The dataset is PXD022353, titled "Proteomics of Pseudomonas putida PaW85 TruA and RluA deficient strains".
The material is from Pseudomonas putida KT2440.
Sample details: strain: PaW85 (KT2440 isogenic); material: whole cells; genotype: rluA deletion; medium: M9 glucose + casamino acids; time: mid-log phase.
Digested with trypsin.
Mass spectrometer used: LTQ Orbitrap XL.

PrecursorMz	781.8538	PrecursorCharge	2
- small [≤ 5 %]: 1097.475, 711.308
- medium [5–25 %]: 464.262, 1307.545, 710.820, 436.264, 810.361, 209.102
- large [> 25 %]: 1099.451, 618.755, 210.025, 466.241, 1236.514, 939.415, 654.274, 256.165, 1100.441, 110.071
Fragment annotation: 110.071 is Imm-H, 209.102 is internal AH, 256.165 is b3, 436.264 is a5, 464.262 is b5, 466.241 is y4, 618.755 is y11^2+, 654.274 is y12^2+, 710.820 is y13^2+, 810.361 is y8, 939.415 is y9, 1097.475 is b11, 1099.451 is y10, 1236.514 is y11, 1307.545 is y12
Interpretation: AAIAHC(cam)ETAGDFGSR 0.99
Mods: carbamidomethylation on C6; Calculated monoisotopic mass: 1561.6943 Da; Precursor error: -0.8 ppm; Bonds covered: 7 of 14; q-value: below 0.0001; Protein match: Bacterioferritin (bfr-II, Q88NX1); Protein positions: 103-117; Species: Pseudomonas putida; Observed mass: 1561.693 Da